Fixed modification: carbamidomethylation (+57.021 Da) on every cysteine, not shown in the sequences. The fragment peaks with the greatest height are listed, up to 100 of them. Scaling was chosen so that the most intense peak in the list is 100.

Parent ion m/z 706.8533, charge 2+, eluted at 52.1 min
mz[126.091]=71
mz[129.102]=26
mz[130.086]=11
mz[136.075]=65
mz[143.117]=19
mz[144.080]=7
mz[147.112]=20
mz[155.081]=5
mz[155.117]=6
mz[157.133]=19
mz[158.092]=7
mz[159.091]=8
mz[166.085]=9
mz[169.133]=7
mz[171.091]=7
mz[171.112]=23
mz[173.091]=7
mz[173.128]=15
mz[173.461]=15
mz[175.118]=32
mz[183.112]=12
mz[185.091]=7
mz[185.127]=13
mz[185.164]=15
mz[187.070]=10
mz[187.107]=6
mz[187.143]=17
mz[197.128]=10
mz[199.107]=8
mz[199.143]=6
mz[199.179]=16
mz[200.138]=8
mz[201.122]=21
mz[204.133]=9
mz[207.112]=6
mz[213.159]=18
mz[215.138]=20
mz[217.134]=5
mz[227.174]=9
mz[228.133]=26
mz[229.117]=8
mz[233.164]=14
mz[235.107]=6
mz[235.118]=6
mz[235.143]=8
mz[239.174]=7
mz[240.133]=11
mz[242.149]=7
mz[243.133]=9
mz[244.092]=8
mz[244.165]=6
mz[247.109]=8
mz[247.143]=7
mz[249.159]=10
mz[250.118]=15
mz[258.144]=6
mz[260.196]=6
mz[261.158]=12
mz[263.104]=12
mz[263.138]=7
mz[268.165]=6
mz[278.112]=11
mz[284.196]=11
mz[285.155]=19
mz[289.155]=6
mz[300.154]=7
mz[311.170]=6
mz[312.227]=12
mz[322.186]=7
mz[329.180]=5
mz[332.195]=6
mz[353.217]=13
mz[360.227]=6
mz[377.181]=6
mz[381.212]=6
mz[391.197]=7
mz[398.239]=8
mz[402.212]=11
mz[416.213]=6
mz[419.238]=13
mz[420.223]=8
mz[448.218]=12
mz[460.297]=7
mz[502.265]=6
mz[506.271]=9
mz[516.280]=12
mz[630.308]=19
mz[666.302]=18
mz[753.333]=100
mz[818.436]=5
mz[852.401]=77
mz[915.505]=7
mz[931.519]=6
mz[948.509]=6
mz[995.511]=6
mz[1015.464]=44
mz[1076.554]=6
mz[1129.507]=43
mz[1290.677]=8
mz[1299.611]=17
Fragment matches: 175.118 y1, 322.186 y2, 419.238 y3, 506.271 y4, 666.302 y5, 753.333 y6, 852.401 y7, 1015.464 y8, 1129.507 y9, 1299.611 y11, 171.112 b2, 284.196 b3, 398.239 b4, 158.092 y1-NH3, 402.212 y3-NH3, 381.212 b4-NH3, 143.117 a2, 285.155 int. GLN, 377.181 int. NYV, 391.197 int. LNY, 448.218 int. GLNY, 136.075 imm(Y)
Top candidate: IGLNYVSCSPFR 80%; or LGLNYVSCSPFR 15%
The I/L forms fit the peaks equally well.
Neutral mass: 1411.692 Da

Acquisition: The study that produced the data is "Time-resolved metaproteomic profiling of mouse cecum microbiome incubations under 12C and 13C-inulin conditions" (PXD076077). Protein digestion was performed with trypsin. Fragmentation was carried out by HCD, with Orbitrap Fusion as the instrument.